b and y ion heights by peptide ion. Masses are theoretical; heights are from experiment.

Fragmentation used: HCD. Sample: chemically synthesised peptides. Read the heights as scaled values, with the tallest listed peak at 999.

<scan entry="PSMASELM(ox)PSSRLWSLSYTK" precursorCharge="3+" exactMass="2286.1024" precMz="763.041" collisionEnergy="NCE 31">
<mz>147.113 185.092 248.160 316.133 387.170 411.224 498.256 645.794 698.372 712.880 716.328 786.398 842.940 907.461 950.977 986.496 1052.016 1095.532 1424.753</mz>
<intensity>475 999 509 330 224 216 174 115 148 704 108 215 210 192 691 665 446 719 274</intensity>
<ion>"y1" "b2" "y2" "b3" "b4" "y3" "y4" "b12++" "y6" "y12++" "b7" "y13++" "y14++" "y15++" "y16++" "y17++" "y18++" "y19++" "y12"</ion>
</scan>

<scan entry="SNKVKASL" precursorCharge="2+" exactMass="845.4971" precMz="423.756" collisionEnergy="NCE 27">
<mz>132.102 202.082 219.134 358.208 380.240 418.266 429.246 517.334 628.378 645.429</mz>
<intensity>779 472 529 221 225 503 385 842 282 999</intensity>
<ion>"y1" "b2" "y2" "b7++" "y7++" "y4" "b4" "y5" "b6" "y6"</ion>
</scan>

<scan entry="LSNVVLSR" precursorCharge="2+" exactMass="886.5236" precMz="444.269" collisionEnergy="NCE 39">
<mz>175.119 201.123 262.151 315.166 375.235 474.303 573.372 687.415 774.447</mz>
<intensity>999 317 84 85 283 533 213 270 319</intensity>
<ion>"y1" "b2" "y2" "b3" "y3" "y4" "y5" "y6" "y7"</ion>
</scan>